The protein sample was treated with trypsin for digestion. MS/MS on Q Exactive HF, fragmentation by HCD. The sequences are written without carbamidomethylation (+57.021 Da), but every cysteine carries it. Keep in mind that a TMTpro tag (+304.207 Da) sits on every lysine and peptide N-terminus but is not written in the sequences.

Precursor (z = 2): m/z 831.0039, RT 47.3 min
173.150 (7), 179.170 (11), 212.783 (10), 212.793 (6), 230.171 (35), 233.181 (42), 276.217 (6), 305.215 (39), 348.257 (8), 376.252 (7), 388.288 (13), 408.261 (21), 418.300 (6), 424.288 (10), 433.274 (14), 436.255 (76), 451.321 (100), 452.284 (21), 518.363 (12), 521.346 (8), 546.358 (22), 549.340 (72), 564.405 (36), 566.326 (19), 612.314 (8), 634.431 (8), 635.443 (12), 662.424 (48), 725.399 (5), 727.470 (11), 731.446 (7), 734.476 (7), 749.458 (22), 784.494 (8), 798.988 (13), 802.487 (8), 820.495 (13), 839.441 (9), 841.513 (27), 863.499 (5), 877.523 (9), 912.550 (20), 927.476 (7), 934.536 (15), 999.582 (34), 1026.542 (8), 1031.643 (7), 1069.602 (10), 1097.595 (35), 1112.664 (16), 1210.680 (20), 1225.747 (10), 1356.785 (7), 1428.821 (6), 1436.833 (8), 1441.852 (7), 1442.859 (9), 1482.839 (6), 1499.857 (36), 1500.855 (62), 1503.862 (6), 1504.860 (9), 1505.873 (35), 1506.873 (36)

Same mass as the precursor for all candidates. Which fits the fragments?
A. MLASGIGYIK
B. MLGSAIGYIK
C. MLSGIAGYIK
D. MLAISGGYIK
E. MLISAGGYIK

Candidate E. The b and y ion matches total 12 for A, 12 for B, 12 for C, 14 for D and 18 for E.

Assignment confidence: almost certain, 99%
Peak assignments:
305.215,cleaved tag
408.261,a1
436.255,b1
451.321,y1
521.346,a2
549.340,b2
564.405,y2
634.431,a3
662.424,b3
727.470,y3
731.446,b4-H2O
749.458,b4
784.494,y4
802.487,b5-H2O
820.495,b5
841.513,y5
877.523,b6
912.550,y6
934.536,b7
999.582,y7
1069.602,a8
1097.595,b8
1112.664,y8
1210.680,b9
1225.747,y9